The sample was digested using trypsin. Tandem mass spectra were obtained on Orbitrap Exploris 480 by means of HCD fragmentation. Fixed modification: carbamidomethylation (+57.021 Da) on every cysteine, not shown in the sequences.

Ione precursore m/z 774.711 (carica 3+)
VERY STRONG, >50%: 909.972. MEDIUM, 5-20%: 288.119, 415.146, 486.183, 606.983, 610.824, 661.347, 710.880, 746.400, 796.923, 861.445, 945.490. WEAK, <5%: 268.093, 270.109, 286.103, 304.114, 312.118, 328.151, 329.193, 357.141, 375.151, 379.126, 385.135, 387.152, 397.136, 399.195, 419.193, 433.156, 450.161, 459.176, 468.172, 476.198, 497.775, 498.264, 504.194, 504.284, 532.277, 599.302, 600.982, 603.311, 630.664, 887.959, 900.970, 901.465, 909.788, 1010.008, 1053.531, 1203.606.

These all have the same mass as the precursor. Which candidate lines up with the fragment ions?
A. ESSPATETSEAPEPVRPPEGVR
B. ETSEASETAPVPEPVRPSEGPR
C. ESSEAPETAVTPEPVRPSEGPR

Final answer: C, ESSEAPETAVTPEPVRPSEGPR. For the b and y ions, the match counts are 3 for A, 3 for B and 15 for C.

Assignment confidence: 99%
Annotated peaks:
- y3, 329.19
- y9(2+), 497.78
- y11(2+), 610.82
- y12(2+), 661.35
- y13(2+), 710.88
- y14(2+), 746.40
- y15(2+), 796.92
- y16(2+), 861.45
- y17(2+), 909.97
- y18(2+), 945.49
- y19(2+), 1010.01
- y20(2+), 1053.53
- b3, 304.11
- b4, 433.16
- b5, 504.19
- y11-17, 1203.61
- y17-18(2+), 900.97
- y17-17(2+), 901.47
- b3-18, 286.10
- b4-18, 415.15
- b5-18, 486.18
- a5, 476.20
- internal-SEA-18, 270.11
- internal-SEA, 288.12
- internal-PET, 328.15
- internal-SSEA, 375.15
- internal-PETAVT, 599.30